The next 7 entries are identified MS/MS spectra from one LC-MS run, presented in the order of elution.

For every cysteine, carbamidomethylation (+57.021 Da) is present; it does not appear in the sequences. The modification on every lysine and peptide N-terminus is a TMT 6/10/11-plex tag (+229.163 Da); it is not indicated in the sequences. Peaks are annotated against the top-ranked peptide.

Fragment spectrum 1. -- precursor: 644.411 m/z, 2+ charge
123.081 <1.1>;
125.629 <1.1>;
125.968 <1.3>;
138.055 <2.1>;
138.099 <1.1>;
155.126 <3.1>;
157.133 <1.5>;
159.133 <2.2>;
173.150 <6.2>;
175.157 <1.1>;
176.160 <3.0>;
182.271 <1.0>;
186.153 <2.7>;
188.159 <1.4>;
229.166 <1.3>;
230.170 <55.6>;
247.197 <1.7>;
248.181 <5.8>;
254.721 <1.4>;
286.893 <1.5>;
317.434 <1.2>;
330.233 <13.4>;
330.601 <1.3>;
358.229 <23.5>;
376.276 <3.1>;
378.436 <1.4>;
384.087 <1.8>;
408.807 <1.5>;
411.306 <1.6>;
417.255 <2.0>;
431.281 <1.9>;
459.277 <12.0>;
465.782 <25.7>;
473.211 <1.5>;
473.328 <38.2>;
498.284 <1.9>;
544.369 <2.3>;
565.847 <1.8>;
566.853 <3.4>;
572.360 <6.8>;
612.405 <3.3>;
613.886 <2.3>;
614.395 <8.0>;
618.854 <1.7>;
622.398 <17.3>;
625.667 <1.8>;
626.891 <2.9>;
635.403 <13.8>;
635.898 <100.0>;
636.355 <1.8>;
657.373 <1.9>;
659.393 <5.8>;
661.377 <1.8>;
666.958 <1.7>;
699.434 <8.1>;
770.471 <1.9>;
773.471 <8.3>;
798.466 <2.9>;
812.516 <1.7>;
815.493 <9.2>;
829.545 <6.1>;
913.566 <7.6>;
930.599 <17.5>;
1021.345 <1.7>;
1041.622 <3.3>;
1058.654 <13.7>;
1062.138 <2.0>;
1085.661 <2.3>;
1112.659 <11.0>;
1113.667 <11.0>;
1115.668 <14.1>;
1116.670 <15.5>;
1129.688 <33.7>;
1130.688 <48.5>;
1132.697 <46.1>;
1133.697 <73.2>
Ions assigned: 376.276 is y1 +K; 473.328 is y2 +P; 829.545 is y5 +ISR; 930.599 is y6 +T; 358.229 is b1 +Q; 459.277 is b2 +T; 572.360 is b3 +I; 659.393 is b4 +S; 815.493 is b5 +R; 612.405 is y3-NH3; 699.434 is y4-NH3; 812.516 is y5-NH3; 913.566 is y6-NH3; 798.466 is b5-NH3; 330.233 is a1; 431.281 is a2; 544.369 is a3; 635.403 is prec-H2O++; 635.898 is prec-NH3++; 230.170 is intact tag
Sequence: QTISRPK
Posterior probability: 99%
Other possibilities: none close
Measured neutral mass: 1286.807 Da

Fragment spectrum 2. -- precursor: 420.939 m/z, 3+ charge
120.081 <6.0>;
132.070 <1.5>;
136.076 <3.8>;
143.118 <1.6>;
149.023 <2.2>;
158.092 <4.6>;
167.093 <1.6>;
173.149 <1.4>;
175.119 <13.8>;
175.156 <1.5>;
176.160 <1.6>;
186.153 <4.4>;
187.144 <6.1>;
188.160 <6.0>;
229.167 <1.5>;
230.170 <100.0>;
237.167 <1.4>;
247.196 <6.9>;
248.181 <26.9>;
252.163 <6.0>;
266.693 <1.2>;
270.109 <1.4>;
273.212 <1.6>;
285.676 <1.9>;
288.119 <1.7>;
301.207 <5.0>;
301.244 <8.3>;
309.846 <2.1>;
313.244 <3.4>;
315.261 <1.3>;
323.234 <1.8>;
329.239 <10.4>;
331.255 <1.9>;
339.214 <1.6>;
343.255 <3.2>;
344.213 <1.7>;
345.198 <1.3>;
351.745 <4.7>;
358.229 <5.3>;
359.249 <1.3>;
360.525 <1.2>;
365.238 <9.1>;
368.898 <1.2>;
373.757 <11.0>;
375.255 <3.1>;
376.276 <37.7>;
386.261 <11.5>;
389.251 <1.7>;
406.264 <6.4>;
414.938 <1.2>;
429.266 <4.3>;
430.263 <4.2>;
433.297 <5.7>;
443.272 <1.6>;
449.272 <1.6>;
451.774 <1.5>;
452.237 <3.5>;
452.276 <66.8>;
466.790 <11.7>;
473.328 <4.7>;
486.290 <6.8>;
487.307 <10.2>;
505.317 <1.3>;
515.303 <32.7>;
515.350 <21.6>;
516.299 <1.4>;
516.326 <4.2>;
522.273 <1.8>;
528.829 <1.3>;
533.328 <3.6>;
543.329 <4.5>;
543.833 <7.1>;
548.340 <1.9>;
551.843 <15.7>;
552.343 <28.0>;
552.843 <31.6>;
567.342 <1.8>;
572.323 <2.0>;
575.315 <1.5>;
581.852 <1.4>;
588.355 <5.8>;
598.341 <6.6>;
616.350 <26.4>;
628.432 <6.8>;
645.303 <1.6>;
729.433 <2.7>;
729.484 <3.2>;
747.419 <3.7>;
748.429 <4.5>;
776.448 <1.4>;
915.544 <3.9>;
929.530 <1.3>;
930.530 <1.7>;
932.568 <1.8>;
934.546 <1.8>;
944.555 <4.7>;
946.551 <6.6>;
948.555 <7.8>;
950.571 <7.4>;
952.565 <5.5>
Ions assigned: 376.276 is y1 +K; 266.693 is y2++ +R; 323.234 is y3++ +I; 373.757 is y4++ +T; 932.568 is y6 +GE; 466.790 is y6++; 329.239 is b1 +V; 386.261 is b2 +G; 515.303 is b3 +E; 616.350 is b4 +T; 729.433 is b5 +I; 443.272 is b6++ +R; 359.249 is y1-NH3; 515.350 is y2-NH3; 628.432 is y3-NH3; 729.484 is y4-NH3; 915.544 is y6-NH3; 598.341 is b4-H2O; 301.244 is a1; 487.307 is a3; 588.355 is a4; 414.938 is prec-H2O+++; 270.109 is internal GET-H2O; 288.119 is internal GET; 230.170 is intact tag
Sequence: VGETIRK
Posterior probability: 99%
Other possibilities: none close
Measured neutral mass: 1259.795 Da

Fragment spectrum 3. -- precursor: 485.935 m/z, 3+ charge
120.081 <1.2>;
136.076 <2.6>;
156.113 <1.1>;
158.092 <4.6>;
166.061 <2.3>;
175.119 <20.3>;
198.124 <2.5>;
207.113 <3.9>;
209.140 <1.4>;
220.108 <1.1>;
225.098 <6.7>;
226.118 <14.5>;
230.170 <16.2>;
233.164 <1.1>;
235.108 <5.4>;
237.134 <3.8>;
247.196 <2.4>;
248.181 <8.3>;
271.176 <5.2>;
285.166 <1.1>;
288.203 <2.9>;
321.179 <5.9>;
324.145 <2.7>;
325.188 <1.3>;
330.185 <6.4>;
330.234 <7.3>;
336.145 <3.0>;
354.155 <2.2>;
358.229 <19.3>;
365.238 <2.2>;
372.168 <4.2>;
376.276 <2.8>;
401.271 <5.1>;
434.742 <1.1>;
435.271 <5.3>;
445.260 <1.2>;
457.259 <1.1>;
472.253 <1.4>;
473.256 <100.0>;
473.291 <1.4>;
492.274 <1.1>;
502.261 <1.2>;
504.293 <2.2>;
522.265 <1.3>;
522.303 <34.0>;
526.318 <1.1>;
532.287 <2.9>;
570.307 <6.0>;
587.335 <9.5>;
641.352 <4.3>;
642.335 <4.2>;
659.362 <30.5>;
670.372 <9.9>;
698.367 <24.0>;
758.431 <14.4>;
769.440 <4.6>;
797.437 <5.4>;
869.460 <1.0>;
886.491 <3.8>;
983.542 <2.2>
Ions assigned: 175.119 is y1 +R; 288.203 is y2 +I; 435.271 is y3 +F; 522.303 is y4 +S; 659.362 is y5 +H; 330.185 is y5++; 758.431 is y6 +V; 886.491 is y7 +Q; 983.542 is y8 +P; 492.274 is y8++; 358.229 is b1 +Q; 473.256 is b2 +D; 570.307 is b3 +P; 698.367 is b4 +Q; 797.437 is b5 +V; 158.092 is y1-NH3; 271.176 is y2-NH3; 504.293 is y4-H2O; 642.335 is y5-NH3; 321.179 is y5-H2O++; 869.460 is y7-NH3; 434.742 is y7-H2O++; 502.261 is b7-H2O++; 330.234 is a1; 445.260 is a2; 670.372 is a4; 769.440 is a5; 198.124 is internal PQ-CO; 207.113 is internal SF-CO; 209.140 is internal VH-CO; 225.098 is internal HS; 226.118 is internal PQ; 235.108 is internal SF; 237.134 is internal VH; 325.188 is internal PQV; 354.155 is internal HSF-H2O; 372.168 is internal HSF; 120.081 is F immonium; 230.170 is intact tag
Sequence: QDPQVHSFIR
Posterior probability: 99%
Other possibilities: none close
Measured neutral mass: 1454.783 Da

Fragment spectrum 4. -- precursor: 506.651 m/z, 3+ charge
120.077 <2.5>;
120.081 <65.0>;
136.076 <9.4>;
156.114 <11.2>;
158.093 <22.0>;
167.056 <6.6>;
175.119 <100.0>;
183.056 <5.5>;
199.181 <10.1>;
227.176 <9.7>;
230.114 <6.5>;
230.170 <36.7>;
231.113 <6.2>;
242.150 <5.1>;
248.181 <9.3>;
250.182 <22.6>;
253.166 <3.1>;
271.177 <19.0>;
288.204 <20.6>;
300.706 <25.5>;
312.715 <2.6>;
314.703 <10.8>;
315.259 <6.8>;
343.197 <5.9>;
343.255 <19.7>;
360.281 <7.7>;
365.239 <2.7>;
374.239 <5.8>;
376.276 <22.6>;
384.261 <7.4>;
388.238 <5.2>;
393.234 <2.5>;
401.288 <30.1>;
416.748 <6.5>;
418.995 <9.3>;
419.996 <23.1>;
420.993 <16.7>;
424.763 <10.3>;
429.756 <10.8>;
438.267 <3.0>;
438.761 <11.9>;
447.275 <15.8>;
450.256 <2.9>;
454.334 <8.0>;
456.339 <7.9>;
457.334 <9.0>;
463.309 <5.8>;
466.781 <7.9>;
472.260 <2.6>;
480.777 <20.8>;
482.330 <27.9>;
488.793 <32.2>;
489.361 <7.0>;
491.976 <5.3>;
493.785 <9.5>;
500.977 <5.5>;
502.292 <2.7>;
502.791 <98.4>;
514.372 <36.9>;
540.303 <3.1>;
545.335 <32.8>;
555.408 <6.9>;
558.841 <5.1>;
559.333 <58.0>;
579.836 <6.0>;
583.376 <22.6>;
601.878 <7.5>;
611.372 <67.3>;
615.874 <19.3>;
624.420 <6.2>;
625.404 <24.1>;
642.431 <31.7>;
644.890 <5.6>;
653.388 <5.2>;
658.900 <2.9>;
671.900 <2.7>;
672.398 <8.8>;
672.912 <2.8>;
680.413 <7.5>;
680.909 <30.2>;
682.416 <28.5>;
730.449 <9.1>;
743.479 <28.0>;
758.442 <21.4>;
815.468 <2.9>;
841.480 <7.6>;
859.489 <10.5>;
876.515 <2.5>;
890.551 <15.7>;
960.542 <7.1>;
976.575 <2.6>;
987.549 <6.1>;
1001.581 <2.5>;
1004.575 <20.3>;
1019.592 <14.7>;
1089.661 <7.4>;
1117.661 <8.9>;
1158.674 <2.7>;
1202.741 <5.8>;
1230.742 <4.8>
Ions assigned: 175.119 is y1 +R; 288.204 is y2 +L; 401.288 is y3 +L; 514.372 is y4 +L; 642.431 is y5 +Q; 743.479 is y6 +T; 890.551 is y7 +F; 1019.592 is y8 +E; 343.255 is b1 +L; 250.182 is b2++ +R; 314.703 is b3++ +E; 388.238 is b4++ +F; 876.515 is b5 +T; 438.761 is b5++; 1004.575 is b6 +Q; 502.791 is b6++; 1117.661 is b7 +L; 559.333 is b7++; 1230.742 is b8 +L; 615.874 is b8++; 158.093 is y1-NH3; 271.177 is y2-NH3; 384.261 is y3-NH3; 625.404 is y5-NH3; 1001.581 is y8-H2O; 1158.674 is y9-NH3; 579.836 is y9-NH3++; 482.330 is b2-NH3; 611.372 is b3-NH3; 758.442 is b4-NH3; 859.489 is b5-NH3; 429.756 is b5-H2O++; 987.549 is b6-NH3; 493.785 is b6-H2O++; 315.259 is a1; 976.575 is a6; 1089.661 is a7; 1202.741 is a8; 500.977 is prec-NH3+++; 199.181 is internal LL-CO; 227.176 is internal LL; 230.114 is internal TQ; 242.150 is internal QL; 343.197 is internal TQL; 120.081 is F immonium; 230.170 is intact tag
Sequence: LREFTQLLLR
Posterior probability: 99%
Other possibilities: none close
Measured neutral mass: 1516.931 Da

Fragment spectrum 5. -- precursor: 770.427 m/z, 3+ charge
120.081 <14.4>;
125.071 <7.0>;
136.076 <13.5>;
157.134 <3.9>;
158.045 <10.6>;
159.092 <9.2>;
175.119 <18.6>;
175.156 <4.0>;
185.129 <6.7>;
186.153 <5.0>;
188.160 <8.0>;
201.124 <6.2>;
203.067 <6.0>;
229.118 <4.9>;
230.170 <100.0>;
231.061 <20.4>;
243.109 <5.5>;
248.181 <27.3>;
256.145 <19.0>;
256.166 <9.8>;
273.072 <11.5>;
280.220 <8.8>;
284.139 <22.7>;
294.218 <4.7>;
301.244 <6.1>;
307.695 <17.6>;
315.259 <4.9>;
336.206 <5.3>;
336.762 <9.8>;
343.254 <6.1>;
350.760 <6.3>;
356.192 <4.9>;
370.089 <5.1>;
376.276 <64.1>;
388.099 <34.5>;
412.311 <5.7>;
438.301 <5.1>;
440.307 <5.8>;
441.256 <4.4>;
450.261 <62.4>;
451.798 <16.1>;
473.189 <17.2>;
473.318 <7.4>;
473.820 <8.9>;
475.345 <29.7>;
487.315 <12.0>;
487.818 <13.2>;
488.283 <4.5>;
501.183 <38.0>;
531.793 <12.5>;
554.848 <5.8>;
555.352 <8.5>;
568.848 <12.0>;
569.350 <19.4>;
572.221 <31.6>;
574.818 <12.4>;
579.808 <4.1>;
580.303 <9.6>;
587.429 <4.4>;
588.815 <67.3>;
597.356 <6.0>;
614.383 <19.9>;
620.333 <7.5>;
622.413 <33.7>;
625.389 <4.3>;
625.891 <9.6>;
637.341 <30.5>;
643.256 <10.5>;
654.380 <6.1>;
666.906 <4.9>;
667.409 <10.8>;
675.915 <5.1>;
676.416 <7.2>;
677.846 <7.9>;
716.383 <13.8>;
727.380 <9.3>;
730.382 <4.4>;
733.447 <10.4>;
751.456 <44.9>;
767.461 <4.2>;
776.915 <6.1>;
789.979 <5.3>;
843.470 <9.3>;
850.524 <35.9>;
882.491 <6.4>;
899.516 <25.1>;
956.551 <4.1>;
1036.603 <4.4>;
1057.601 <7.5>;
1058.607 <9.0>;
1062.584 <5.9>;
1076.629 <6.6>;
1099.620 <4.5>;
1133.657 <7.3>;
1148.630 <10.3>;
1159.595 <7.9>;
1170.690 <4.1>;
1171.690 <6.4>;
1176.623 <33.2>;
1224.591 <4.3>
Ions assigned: 376.276 is y1 +K; 475.345 is y2 +V; 622.413 is y3 +F; 751.456 is y4 +E; 850.524 is y5 +V; 1036.603 is y6 +W; 1133.657 is y7 +P; 614.383 is b3 +RLD; 307.695 is b3++; 336.206 is b4++ +G; 899.516 is b6 +ID; 450.261 is b6++; 1062.584 is b7 +Y; 531.793 is b7++; 1176.623 is b8 +N; 588.815 is b8++; 637.341 is b9++ +P; 730.382 is b10++ +W; 733.447 is y4-H2O; 597.356 is b3-NH3; 654.380 is b4-NH3; 767.461 is b5-NH3; 882.491 is b6-NH3; 441.256 is b6-H2O++; 1159.595 is b8-NH3; 579.808 is b8-H2O++; 580.303 is b8-NH3++; 1148.630 is a8; 201.124 is internal LD-CO; 229.118 is internal LD; 256.145 is internal PW-CO; 284.139 is internal PW; 120.081 is F immonium; 136.076 is Y immonium; 159.092 is W immonium; 230.170 is intact tag
Sequence: RLDGIDYNPWVEFVK
Posterior probability: 99%
Other possibilities: none close
Measured neutral mass: 2308.259 Da

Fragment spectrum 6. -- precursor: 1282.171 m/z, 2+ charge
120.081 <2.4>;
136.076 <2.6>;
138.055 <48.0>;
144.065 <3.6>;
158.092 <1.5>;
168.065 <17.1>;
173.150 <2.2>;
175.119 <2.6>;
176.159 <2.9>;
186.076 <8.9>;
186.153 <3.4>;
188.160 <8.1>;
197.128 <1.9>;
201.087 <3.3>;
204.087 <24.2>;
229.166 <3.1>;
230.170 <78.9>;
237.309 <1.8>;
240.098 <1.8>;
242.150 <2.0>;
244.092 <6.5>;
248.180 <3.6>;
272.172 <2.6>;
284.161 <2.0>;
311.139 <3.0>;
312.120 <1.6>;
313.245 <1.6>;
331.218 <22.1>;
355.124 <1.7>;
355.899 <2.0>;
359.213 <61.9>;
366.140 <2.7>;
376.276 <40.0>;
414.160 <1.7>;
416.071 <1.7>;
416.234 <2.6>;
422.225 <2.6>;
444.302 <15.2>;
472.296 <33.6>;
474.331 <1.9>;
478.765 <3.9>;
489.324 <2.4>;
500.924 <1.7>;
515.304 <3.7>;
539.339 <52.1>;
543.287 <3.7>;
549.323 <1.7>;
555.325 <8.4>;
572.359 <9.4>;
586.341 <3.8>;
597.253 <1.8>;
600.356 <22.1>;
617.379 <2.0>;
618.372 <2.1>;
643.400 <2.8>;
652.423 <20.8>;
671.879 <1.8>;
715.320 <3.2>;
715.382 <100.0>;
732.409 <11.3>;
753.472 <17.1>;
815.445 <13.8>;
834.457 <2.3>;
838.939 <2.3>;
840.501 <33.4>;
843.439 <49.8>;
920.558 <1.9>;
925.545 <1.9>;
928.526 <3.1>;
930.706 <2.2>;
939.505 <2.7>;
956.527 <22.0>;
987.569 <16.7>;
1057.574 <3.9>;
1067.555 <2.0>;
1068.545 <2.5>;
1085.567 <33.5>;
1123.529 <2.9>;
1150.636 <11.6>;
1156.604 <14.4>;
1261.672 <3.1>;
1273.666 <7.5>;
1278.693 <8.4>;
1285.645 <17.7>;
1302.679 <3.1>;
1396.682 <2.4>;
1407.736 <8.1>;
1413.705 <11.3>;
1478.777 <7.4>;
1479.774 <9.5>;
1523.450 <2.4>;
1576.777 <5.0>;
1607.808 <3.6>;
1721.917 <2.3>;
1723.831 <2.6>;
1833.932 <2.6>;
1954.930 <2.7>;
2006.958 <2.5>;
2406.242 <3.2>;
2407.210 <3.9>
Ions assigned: 376.276 is y1 +K; 539.339 is y2 +Y; 652.423 is y3 +L; 753.472 is y4 +T; 840.501 is y5 +S; 987.569 is y6 +F; 1150.636 is y7 +Y; 1278.693 is y8 +Q; 1407.736 is y9 +E; 1478.777 is y10 +A; 1607.808 is y11 +E; 359.213 is b1 +E; 472.296 is b2 +L; 600.356 is b3 +Q; 715.382 is b4 +D; 843.439 is b5 +Q; 956.527 is b6 +L; 1085.567 is b7 +E; 1156.604 is b8 +A; 1285.645 is b9 +E; 1413.705 is b10 +Q; 1576.777 is b11 +Y; 1723.831 is b12 +F; 1261.672 is y8-NH3; 939.505 is b6-NH3; 1067.555 is b7-H2O; 1068.545 is b7-NH3; 1396.682 is b10-NH3; 331.218 is a1; 444.302 is a2; 572.359 is a3; 815.445 is a5; 928.526 is a6; 1057.574 is a7; 1273.666 is prec-NH3++; 201.087 is internal EA; 242.150 is internal LQ; 244.092 is internal QD; 311.139 is internal YF; 120.081 is F immonium; 136.076 is Y immonium; 230.170 is intact tag; 1479.774 is y10 M+1
Sequence: ELQDQLEAEQYFSTLYK
Posterior probability: 99%
Other possibilities: none close
Measured neutral mass: 2562.327 Da

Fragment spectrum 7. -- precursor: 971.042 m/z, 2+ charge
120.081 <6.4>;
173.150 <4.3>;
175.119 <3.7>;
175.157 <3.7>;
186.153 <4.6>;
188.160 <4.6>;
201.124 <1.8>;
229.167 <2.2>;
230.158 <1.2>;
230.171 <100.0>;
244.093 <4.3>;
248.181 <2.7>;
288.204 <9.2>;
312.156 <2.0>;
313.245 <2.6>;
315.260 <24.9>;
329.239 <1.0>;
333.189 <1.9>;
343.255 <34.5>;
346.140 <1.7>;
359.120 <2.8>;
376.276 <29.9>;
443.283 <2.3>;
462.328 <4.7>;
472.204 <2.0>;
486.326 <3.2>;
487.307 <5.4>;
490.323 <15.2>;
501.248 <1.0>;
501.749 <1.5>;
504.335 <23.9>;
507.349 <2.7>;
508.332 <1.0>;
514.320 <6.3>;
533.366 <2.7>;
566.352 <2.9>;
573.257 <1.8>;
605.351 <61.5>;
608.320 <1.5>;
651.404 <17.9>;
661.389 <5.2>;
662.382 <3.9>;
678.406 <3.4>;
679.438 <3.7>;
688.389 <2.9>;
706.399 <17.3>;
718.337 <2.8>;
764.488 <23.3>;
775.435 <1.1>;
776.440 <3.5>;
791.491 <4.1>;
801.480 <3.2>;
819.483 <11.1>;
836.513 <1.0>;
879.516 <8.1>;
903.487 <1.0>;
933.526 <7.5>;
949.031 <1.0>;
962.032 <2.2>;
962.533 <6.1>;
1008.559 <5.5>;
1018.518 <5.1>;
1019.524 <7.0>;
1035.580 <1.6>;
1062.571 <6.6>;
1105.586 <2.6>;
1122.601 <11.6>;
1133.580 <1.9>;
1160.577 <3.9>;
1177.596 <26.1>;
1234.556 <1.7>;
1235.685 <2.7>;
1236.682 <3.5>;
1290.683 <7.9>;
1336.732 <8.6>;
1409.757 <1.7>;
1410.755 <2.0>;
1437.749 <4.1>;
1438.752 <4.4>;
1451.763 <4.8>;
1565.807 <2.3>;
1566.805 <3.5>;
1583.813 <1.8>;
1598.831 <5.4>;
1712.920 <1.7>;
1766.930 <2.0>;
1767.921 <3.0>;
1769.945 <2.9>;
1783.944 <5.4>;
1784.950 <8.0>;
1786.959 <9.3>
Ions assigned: 376.276 is y1 +K; 504.335 is y2 +Q; 651.404 is y3 +F; 764.488 is y4 +L; 879.516 is y5 +D; 1008.559 is y6 +E; 1122.601 is y7 +N; 1235.685 is y8 +L; 1336.732 is y9 +T; 1451.763 is y10 +D; 1598.831 is y11 +F; 343.255 is b1 +L; 490.323 is b2 +F; 605.351 is b3 +D; 706.399 is b4 +T; 819.483 is b5 +L; 933.526 is b6 +N; 1062.571 is b7 +E; 1177.596 is b8 +D; 1290.683 is b9 +L; 1437.749 is b10 +F; 1565.807 is b11 +Q; 486.326 is y2-H2O; 487.307 is y2-NH3; 688.389 is b4-H2O; 801.480 is b5-H2O; 1160.577 is b8-NH3; 315.260 is a1; 462.328 is a2; 678.406 is a4; 791.491 is a5; 1409.757 is a10; 962.032 is prec-H2O++; 962.533 is prec-NH3++; 244.093 is internal NE; 359.120 is internal NED; 472.204 is internal LNED; 120.081 is F immonium; 230.171 is intact tag; 1236.682 is y8 M+1; 1410.755 is a10 M+1; 1438.752 is b10 M+1; 1566.805 is b11 M+1
Sequence: LFDTLNEDLFQK
Posterior probability: 99%
Other possibilities: none close
Measured neutral mass: 1940.069 Da

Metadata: The biological material was derived from Homo sapiens. enzyme=trypsin. MS2 spectra: HCD, acquired on Q Exactive.